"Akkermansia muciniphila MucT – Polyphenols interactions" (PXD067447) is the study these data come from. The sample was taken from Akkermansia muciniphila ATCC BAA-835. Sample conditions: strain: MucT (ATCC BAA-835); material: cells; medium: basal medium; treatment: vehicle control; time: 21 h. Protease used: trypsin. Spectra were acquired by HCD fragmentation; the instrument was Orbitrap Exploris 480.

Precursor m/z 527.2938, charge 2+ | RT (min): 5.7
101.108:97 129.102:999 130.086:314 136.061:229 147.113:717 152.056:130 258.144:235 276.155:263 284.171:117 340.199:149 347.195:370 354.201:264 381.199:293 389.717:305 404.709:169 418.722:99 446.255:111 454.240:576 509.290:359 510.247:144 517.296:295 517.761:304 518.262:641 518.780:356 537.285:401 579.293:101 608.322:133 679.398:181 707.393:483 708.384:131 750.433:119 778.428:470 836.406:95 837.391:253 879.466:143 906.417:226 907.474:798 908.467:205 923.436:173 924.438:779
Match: RKHDAVAEK
Reliability: near certain
Bond coverage: 5 of 8
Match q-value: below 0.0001
From protein: Uncharacterized protein (Amuc_1717, B2UMH9)
Position in protein: 160-168
Precursor neutral mass: 1052.573 Da
Marked peaks: 101.108 is imm. K | 129.102 is y1-H2O | 130.086 is y1-NH3 | 147.113 is y1 | 258.144 is y2-H2O | 276.155 is y2 | 347.195 is y3 | 354.201 is b6²⁺ | 381.199 is b7-NH3²⁺ | 389.717 is b7²⁺ | 446.255 is y4 | 454.240 is b8²⁺ | 509.290 is a4 | 517.296 is y5 | 518.780 is prec-NH3²⁺ | 537.285 is b4 | 608.322 is b5 | 679.398 is a6 | 707.393 is b6 | 750.433 is a7 | 778.428 is b7 | 879.466 is y8-H2O | 907.474 is b8